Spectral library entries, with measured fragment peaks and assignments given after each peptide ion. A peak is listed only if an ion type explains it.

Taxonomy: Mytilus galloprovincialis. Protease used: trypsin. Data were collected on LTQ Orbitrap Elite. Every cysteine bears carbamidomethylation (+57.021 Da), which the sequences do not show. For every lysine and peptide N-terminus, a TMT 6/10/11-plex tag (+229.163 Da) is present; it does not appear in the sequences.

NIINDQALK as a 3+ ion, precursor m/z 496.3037
mz:101.07 int:5 "imm Q"
mz:200.10 int:1 "internal QA"
mz:202.08 int:3 "internal ND-28"
mz:230.08 int:7 "internal ND"
mz:230.17 int:23 "tag ion"
mz:244.09 int:4 "internal DQ"
mz:316.22 int:4 "a1"
mz:343.16 int:1 "internal IND"
mz:344.21 int:52 "b1"
mz:376.27 int:56 "y1"
mz:429.30 int:31 "a2"
mz:457.30 int:100 "b2"
mz:489.36 int:50 "y2"
mz:542.39 int:5 "a3"
mz:560.40 int:28 "y3"
mz:570.38 int:35 "b3"
mz:671.43 int:7 "y4-17"
mz:684.42 int:13 "b4"
mz:688.45 int:2 "y4"
mz:782.43 int:2 "b5-17"
mz:799.45 int:21 "b5"
mz:803.48 int:1 "y5"
mz:899.51 int:2 "y6-18"
mz:927.50 int:2 "b6"
Probability: 99%

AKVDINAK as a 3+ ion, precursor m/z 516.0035
mz:230.17 int:95 "tag ion"
mz:273.21 int:10 "a1"
mz:301.21 int:13 "b1"
mz:376.28 int:23 "y1"
mz:429.30 int:3 "y2-18"
mz:447.31 int:24 "y2"
mz:544.33 int:6 "y3-17"
mz:561.36 int:30 "y3"
mz:658.46 int:10 "b2"
mz:674.44 int:32 "y4"
mz:789.47 int:20 "y5"
mz:872.56 int:100 "b4"
mz:888.54 int:10 "y6"
mz:1245.79 int:10 "y7"
mz:1545.99 int:8 "precursor"
Probability: 99%

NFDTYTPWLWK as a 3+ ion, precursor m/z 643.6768
mz:136.07 int:73 "imm Y"
mz:159.09 int:32 "imm W"
mz:230.17 int:64 "tag ion"
mz:344.21 int:20 "b1"
mz:376.27 int:50 "y1"
mz:562.35 int:65 "y2"
mz:606.30 int:100 "b3"
mz:675.43 int:30 "y3"
mz:689.34 int:16 "b4-18"
mz:707.35 int:76 "b4"
mz:861.51 int:23 "y4"
mz:870.41 int:25 "b5"
mz:953.45 int:37 "b6-18"
mz:971.45 int:24 "b6"
Probability: 99%